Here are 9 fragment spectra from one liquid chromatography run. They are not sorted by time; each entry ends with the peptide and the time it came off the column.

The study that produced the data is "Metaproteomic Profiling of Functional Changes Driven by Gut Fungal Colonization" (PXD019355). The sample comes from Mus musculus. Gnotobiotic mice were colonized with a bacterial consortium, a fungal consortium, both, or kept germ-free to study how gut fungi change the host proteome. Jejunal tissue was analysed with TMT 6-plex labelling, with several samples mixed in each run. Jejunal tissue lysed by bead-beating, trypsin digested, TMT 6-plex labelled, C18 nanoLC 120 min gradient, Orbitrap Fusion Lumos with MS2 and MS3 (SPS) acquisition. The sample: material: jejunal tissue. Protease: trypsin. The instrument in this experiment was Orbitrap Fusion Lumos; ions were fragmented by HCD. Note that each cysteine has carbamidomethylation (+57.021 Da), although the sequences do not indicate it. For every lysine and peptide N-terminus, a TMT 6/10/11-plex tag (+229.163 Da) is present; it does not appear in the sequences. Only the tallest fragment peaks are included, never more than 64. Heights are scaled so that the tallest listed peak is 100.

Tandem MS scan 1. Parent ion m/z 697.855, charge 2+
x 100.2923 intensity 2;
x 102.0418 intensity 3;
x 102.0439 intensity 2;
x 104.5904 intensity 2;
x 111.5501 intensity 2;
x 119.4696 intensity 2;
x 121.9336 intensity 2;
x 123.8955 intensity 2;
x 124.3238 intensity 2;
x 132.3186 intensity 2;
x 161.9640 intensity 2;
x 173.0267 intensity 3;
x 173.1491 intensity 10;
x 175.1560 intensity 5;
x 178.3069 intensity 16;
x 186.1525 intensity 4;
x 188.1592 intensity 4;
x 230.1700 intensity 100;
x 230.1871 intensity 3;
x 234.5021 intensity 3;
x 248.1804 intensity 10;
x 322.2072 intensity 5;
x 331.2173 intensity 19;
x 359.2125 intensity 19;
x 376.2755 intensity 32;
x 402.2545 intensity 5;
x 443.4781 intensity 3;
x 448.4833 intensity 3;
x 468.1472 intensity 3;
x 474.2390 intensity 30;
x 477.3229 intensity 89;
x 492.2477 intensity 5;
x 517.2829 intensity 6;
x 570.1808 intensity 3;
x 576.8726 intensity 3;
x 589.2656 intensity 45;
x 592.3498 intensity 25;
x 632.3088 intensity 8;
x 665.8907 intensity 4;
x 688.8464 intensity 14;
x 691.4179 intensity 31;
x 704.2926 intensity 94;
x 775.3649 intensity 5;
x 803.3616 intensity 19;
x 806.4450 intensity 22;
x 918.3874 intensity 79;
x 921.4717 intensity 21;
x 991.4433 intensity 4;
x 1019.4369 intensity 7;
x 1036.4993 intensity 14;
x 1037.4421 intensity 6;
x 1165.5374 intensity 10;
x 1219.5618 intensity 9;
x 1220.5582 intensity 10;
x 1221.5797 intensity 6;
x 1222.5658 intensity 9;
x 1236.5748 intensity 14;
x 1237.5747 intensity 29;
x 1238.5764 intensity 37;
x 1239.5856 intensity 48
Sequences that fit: {"EDDDVDTK": "99%"}
Peaks accounted for: 230.1700 -> tag ion; 331.2173 -> a(1); 359.2125 -> b(1); 376.2755 -> y(1); 474.2390 -> b(2); 477.3229 -> y(2); 589.2656 -> b(3); 592.3498 -> y(3); 688.8464 -> p-H2O^2; 691.4179 -> y(4); 704.2926 -> b(4); 775.3649 -> a(5); 803.3616 -> b(5); 806.4450 -> y(5); 918.3874 -> b(6); 921.4717 -> y(6); 991.4433 -> a(7); 1019.4369 -> b(7); 1036.4993 -> y(7)
tR = 33.0 min

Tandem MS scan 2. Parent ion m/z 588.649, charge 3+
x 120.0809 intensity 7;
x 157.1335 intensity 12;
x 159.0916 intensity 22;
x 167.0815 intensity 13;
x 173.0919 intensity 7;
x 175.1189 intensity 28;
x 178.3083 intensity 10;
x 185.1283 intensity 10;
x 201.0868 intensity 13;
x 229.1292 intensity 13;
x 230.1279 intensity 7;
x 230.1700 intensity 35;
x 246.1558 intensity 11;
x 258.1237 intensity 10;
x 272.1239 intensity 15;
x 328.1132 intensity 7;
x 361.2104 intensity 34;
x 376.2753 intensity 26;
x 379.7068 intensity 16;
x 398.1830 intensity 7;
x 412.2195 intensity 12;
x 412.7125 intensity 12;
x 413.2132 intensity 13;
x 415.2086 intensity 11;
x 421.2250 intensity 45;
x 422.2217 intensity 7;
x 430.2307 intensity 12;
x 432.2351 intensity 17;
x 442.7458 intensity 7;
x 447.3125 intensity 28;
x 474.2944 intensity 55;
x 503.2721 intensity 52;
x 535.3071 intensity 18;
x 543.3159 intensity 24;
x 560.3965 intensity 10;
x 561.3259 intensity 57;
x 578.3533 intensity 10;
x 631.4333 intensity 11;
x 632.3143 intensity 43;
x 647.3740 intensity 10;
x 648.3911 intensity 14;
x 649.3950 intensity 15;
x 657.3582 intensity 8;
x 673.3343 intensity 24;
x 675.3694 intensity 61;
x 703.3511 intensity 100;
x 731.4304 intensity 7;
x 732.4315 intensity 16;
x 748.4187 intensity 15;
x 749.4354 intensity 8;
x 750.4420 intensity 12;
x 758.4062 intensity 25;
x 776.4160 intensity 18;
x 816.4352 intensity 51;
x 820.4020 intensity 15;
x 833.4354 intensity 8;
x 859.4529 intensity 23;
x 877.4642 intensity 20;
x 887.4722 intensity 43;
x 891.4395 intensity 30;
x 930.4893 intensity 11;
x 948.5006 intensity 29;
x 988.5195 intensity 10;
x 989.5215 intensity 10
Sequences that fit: {"MLSNTTAIAEAWAR": "99%"}
Peaks accounted for: 157.1335 -> internal AI-CO; 159.0916 -> W immonium; 173.0919 -> internal TA; 175.1189 -> y(1); 185.1283 -> internal AI; 201.0868 -> internal AE; 229.1292 -> y(2)-NH3; 230.1279 -> internal AW-CO; 230.1700 -> tag ion; 246.1558 -> y(2); 258.1237 -> internal AW; 272.1239 -> internal AEA; 361.2104 -> b(1); 415.2086 -> y(3)-NH3; 432.2351 -> y(3); 474.2944 -> b(2); 503.2721 -> y(4); 543.3159 -> b(3)-H2O; 561.3259 -> b(3); 632.3143 -> y(5); 647.3740 -> a(4); 657.3582 -> b(4)-H2O; 675.3694 -> b(4); 703.3511 -> y(6); 748.4187 -> a(5); 758.4062 -> b(5)-H2O; 776.4160 -> b(5); 816.4352 -> y(7); 859.4529 -> b(6)-H2O; 877.4642 -> b(6); 887.4722 -> y(8); 930.4893 -> b(7)-H2O; 948.5006 -> b(7); 988.5195 -> y(9); 989.5215 -> y(9) 13C
tR = 102.8 min

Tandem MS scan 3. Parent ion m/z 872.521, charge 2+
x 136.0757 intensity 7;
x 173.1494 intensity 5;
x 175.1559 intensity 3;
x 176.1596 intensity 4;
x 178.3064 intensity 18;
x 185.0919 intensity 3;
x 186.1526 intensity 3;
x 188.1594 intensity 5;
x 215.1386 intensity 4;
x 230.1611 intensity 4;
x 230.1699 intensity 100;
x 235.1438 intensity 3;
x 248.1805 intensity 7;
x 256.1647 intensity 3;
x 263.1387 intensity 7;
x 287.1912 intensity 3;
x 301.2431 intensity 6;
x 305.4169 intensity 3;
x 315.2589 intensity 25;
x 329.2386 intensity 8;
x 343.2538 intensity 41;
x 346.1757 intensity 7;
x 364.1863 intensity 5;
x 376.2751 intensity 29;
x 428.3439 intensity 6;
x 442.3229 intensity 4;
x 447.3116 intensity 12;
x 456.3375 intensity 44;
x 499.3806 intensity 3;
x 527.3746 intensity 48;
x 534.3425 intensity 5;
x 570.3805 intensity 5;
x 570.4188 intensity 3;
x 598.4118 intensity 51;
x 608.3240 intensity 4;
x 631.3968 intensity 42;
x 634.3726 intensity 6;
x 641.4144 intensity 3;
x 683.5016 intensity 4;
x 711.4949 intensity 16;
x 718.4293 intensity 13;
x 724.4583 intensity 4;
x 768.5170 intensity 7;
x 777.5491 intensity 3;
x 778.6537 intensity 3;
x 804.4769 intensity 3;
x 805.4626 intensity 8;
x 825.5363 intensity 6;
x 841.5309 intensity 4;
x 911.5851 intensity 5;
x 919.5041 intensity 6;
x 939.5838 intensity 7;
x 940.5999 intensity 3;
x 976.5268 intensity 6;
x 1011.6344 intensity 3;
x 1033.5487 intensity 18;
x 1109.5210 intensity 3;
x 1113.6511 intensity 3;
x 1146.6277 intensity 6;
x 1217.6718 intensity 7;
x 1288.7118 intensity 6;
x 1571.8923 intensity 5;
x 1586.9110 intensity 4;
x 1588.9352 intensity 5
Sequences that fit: {"LLAALGGNSSPSAK": "99%"}
Peaks accounted for: 185.0919 -> internal SP; 230.1699 -> tag ion; 256.1647 -> internal LAA; 315.2589 -> a(1); 343.2538 -> b(1); 376.2751 -> y(1); 428.3439 -> a(2); 447.3116 -> y(2); 456.3375 -> b(2); 499.3806 -> a(3); 527.3746 -> b(3); 534.3425 -> y(3); 570.4188 -> a(4); 598.4118 -> b(4); 631.3968 -> y(4); 683.5016 -> a(5); 711.4949 -> b(5); 718.4293 -> y(5); 768.5170 -> b(6); 805.4626 -> y(6); 825.5363 -> b(7); 911.5851 -> a(8); 919.5041 -> y(7); 939.5838 -> b(8); 976.5268 -> y(8); 1033.5487 -> y(9); 1113.6511 -> b(10); 1146.6277 -> y(10); 1217.6718 -> y(11); 1288.7118 -> y(12)
tR = 89.0 min

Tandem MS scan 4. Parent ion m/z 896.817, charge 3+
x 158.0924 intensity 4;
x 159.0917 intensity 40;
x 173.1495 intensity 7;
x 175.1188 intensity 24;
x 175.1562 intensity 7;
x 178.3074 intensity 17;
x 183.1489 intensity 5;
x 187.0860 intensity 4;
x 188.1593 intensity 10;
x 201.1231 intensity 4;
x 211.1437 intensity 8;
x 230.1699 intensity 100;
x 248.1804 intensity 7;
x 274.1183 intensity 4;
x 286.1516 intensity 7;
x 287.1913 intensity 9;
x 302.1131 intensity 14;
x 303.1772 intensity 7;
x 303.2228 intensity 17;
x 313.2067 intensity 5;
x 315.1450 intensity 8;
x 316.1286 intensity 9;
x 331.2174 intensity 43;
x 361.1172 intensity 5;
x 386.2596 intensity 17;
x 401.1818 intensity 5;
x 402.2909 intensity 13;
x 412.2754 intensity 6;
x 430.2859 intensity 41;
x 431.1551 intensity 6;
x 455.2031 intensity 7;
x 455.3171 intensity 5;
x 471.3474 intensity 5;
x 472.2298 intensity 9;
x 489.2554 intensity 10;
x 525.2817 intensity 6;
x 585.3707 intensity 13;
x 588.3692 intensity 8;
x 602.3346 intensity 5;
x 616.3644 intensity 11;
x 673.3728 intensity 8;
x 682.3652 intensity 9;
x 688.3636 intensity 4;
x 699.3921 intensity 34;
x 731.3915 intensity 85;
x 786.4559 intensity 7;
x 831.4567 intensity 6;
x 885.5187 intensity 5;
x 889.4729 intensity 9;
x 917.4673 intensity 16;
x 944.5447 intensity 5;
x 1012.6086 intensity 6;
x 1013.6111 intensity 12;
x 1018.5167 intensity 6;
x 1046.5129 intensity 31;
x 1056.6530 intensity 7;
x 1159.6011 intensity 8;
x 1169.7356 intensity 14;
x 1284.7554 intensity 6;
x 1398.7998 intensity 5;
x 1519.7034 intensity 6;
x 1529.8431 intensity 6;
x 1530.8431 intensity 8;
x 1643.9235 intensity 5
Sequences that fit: {"TVWDWELMNDIKPIWQR": "99%"}
Peaks accounted for: 158.0924 -> y(1)-NH3; 159.0917 -> W immonium; 175.1188 -> y(1); 183.1489 -> internal PI-CO; 211.1437 -> internal PI; 230.1699 -> tag ion; 274.1183 -> internal WD-CO; 286.1516 -> y(2)-NH3; 302.1131 -> internal WD; 303.1772 -> y(2); 303.2228 -> a(1); 315.1450 -> internal WQ; 316.1286 -> internal WE; 331.2174 -> b(1); 361.1172 -> internal MND; 401.1818 -> internal VWD; 402.2909 -> a(2); 412.2754 -> b(2)-H2O; 430.2859 -> b(2); 431.1551 -> internal DWE; 455.3171 -> internal KP; 471.3474 -> internal IK; 472.2298 -> y(3)-NH3; 489.2554 -> y(3); 525.2817 -> internal PIWQ; 585.3707 -> y(7)^2; 588.3692 -> a(3); 602.3346 -> y(4); 616.3644 -> b(3); 682.3652 -> y(5)-NH3; 699.3921 -> y(5); 731.3915 -> b(4); 889.4729 -> a(5); 917.4673 -> b(5); 1018.5167 -> a(6); 1046.5129 -> b(6); 1056.6530 -> y(6); 1159.6011 -> b(7); 1169.7356 -> y(7); 1284.7554 -> y(8); 1398.7998 -> y(9); 1519.7034 -> b(10); 1529.8431 -> y(10); 1530.8431 -> y(10) 13C
tR = 123.3 min

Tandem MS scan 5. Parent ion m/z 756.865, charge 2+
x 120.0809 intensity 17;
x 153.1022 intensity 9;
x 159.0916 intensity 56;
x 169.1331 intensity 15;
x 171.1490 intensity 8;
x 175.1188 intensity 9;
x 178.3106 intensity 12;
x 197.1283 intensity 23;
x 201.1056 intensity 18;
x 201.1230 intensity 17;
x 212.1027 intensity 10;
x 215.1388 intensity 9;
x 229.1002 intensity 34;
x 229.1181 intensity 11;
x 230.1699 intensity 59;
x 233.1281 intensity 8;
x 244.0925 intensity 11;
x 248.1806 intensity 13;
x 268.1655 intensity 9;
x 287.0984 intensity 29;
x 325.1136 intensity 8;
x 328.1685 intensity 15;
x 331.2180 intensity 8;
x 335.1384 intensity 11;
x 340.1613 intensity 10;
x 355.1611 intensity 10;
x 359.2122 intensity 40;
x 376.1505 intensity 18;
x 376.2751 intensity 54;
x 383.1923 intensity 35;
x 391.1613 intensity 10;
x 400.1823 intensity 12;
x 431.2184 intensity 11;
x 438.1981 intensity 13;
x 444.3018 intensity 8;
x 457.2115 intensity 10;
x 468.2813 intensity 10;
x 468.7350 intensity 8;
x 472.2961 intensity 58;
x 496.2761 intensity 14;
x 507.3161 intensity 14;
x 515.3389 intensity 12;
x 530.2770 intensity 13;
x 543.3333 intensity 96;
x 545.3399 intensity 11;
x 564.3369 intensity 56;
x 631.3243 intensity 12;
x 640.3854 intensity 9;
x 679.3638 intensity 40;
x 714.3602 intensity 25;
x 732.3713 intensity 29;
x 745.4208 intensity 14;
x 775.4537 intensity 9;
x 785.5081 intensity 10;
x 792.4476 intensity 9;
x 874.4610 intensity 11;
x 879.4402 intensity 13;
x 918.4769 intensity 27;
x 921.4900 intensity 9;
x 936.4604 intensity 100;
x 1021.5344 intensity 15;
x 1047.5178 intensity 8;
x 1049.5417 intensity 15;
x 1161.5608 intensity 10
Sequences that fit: {"ELAPYDENWF": "99%"}
Peaks accounted for: 120.0809 -> F immonium; 159.0916 -> W immonium; 230.1699 -> tag ion; 331.2180 -> a(1); 359.2122 -> b(1); 376.1505 -> internal PYD; 444.3018 -> a(2); 472.2961 -> b(2); 515.3389 -> a(3); 543.3333 -> b(3); 640.3854 -> b(4); 918.4769 -> b(6); 1047.5178 -> b(7); 1161.5608 -> b(8)
tR = 123.6 min

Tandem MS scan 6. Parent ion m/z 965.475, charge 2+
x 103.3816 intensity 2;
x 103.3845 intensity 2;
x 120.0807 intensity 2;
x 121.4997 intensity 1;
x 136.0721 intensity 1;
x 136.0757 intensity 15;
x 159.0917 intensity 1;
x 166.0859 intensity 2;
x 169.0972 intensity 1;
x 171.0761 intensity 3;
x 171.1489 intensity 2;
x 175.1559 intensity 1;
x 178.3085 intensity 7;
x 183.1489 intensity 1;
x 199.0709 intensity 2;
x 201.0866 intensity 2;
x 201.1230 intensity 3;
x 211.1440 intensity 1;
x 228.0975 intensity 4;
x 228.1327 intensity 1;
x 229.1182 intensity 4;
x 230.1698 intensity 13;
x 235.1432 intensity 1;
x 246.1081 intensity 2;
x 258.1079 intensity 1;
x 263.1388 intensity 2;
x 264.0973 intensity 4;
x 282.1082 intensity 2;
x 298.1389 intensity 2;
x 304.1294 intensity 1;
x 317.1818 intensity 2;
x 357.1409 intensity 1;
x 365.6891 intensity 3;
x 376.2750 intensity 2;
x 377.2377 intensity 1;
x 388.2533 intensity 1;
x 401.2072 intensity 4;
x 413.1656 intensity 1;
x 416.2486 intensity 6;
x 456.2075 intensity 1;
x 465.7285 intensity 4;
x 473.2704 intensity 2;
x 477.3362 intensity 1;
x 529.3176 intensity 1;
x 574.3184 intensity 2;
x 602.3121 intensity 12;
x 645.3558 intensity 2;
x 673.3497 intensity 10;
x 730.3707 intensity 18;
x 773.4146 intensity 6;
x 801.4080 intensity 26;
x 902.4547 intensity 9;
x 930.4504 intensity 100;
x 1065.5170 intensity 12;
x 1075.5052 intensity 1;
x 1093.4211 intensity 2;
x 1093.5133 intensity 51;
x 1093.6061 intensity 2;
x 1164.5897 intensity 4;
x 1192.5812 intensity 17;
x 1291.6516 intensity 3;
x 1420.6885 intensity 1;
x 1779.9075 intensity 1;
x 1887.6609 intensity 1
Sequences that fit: {"WGEAGAEYVVESTGVF": "99%"}
Peaks accounted for: 120.0807 -> F immonium; 136.0757 -> Y immonium; 159.0917 -> W immonium; 166.0859 -> y(1); 201.0866 -> internal EA; 201.1230 -> internal VE-CO; 228.0975 -> internal STG-H2O; 229.1182 -> internal VE; 230.1698 -> tag ion; 235.1432 -> internal YV-CO; 246.1081 -> internal STG; 258.1079 -> internal GEA; 263.1388 -> internal YV; 388.2533 -> a(1); 416.2486 -> b(1); 473.2704 -> b(2); 574.3184 -> a(3); 602.3121 -> b(3); 645.3558 -> a(4); 673.3497 -> b(4); 730.3707 -> b(5); 773.4146 -> a(6); 801.4080 -> b(6); 902.4547 -> a(7); 930.4504 -> b(7); 1065.5170 -> a(8); 1075.5052 -> b(8)-H2O; 1093.5133 -> b(8); 1164.5897 -> a(9); 1192.5812 -> b(9); 1291.6516 -> b(10); 1420.6885 -> b(11)
tR = 125.5 min

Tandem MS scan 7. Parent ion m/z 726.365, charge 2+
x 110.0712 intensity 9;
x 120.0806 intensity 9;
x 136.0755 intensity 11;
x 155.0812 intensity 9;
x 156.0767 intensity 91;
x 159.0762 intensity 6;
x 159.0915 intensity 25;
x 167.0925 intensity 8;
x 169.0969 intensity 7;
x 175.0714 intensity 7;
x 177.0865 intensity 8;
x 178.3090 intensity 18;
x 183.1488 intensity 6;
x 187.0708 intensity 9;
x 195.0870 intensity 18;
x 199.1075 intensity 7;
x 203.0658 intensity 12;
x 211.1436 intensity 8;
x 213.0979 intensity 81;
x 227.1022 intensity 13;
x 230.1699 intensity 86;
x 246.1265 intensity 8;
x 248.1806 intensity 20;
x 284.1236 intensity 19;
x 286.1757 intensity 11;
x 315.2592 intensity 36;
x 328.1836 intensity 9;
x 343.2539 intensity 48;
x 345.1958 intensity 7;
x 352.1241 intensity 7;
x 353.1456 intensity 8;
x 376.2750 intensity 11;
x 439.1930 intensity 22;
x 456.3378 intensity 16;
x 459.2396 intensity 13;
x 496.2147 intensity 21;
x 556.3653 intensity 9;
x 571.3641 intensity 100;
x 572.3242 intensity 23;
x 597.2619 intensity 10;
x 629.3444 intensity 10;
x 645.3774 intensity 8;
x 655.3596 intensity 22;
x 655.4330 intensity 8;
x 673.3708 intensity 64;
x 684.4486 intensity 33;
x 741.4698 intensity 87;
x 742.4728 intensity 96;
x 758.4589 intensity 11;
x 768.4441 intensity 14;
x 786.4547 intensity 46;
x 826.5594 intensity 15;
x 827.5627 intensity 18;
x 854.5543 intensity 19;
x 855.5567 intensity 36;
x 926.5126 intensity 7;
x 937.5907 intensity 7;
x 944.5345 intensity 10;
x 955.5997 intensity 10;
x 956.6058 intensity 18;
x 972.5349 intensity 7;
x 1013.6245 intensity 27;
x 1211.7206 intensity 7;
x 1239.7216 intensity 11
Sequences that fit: {"DNLTLWTSDSA": "99%"}
Peaks accounted for: 159.0762 -> y(2)-H2O; 159.0915 -> W immonium; 177.0865 -> y(2); 230.1699 -> tag ion; 345.1958 -> b(1); 459.2396 -> b(2); 572.3242 -> b(3); 645.3774 -> a(4); 655.3596 -> b(4)-H2O; 673.3708 -> b(4); 758.4589 -> a(5); 768.4441 -> b(5)-H2O; 786.4547 -> b(5); 944.5345 -> a(6); 972.5349 -> b(6)
tR = 106.6 min

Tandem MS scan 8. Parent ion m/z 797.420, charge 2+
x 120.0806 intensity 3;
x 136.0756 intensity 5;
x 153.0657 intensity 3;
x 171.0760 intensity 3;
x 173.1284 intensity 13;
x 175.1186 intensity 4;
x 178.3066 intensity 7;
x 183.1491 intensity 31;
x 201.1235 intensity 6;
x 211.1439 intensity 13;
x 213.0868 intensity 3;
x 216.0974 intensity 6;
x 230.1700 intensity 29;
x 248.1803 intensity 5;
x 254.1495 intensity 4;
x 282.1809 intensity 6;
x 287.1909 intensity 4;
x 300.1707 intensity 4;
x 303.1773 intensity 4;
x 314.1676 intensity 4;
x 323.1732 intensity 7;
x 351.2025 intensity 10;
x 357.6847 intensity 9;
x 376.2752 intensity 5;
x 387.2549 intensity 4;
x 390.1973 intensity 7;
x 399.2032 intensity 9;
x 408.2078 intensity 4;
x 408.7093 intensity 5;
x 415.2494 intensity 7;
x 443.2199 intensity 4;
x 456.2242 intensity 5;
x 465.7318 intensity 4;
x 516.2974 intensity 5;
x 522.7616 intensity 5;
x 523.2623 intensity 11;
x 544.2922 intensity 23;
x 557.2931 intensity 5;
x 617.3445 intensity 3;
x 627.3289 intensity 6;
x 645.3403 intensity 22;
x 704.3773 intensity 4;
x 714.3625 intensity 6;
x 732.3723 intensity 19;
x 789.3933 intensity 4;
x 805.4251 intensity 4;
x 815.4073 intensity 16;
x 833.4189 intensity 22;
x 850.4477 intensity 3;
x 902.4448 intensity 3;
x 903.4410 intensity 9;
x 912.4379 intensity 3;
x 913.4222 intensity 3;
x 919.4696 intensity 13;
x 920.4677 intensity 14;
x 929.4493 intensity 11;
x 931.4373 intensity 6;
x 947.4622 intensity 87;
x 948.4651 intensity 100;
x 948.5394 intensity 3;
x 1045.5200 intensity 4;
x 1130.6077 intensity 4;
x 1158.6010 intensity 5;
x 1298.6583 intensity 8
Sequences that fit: {"GQETSTNPIASIF": "99%"}
Peaks accounted for: 120.0806 -> F immonium; 230.1700 -> tag ion; 282.1809 -> internal PIA; 287.1909 -> b(1); 387.2549 -> a(2); 415.2494 -> b(2); 516.2974 -> a(3); 544.2922 -> b(3); 617.3445 -> a(4); 627.3289 -> b(4)-H2O; 645.3403 -> b(4); 704.3773 -> a(5); 714.3625 -> b(5)-H2O; 732.3723 -> b(5); 805.4251 -> a(6); 815.4073 -> b(6)-H2O; 833.4189 -> b(6); 919.4696 -> a(7); 920.4677 -> a(7) 13C; 929.4493 -> b(7)-H2O; 947.4622 -> b(7); 948.4651 -> b(7) 13C
tR = 119.5 min

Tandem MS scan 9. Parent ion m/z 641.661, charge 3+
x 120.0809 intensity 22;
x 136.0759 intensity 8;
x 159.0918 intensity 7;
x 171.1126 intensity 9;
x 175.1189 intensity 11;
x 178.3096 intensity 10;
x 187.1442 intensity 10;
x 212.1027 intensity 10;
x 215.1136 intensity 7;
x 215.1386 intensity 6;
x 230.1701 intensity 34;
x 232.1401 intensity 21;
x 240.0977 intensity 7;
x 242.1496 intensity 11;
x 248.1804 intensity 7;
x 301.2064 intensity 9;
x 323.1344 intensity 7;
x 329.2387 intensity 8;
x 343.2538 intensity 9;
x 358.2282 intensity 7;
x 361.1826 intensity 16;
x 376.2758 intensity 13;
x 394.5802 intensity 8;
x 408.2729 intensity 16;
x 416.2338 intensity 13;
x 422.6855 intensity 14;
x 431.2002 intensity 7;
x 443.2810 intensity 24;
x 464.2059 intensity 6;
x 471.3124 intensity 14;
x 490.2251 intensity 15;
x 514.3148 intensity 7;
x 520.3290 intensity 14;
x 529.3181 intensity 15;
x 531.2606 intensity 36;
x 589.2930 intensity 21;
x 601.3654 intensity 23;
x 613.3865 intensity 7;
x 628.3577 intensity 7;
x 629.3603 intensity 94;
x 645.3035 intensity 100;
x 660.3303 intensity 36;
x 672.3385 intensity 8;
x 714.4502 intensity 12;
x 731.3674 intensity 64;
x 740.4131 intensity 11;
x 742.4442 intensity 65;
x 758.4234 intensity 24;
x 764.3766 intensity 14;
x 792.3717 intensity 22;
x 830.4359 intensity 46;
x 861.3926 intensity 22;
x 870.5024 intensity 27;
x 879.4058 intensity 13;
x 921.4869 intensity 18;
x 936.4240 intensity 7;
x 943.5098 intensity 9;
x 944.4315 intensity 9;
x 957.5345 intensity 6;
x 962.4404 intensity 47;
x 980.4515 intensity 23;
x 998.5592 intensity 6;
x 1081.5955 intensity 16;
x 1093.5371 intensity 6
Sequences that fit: {"ADDNFSTIVAAVEEGR": "99%"}
Peaks accounted for: 120.0809 -> F immonium; 171.1126 -> internal VA; 175.1189 -> y(1); 187.1442 -> internal TI-CO; 215.1136 -> y(2)-NH3; 215.1386 -> internal TI; 230.1701 -> tag ion; 232.1401 -> y(2); 242.1496 -> internal VAA; 301.2064 -> b(1); 361.1826 -> y(3); 416.2338 -> b(2); 490.2251 -> y(4); 531.2606 -> b(3); 589.2930 -> y(5); 645.3035 -> b(4); 660.3303 -> y(6); 731.3674 -> y(7); 764.3766 -> a(5); 792.3717 -> b(5); 830.4359 -> y(8); 861.3926 -> b(6)-H2O; 879.4058 -> b(6); 962.4404 -> b(7)-H2O; 980.4515 -> b(7); 1093.5371 -> b(8)
tR = 113.0 min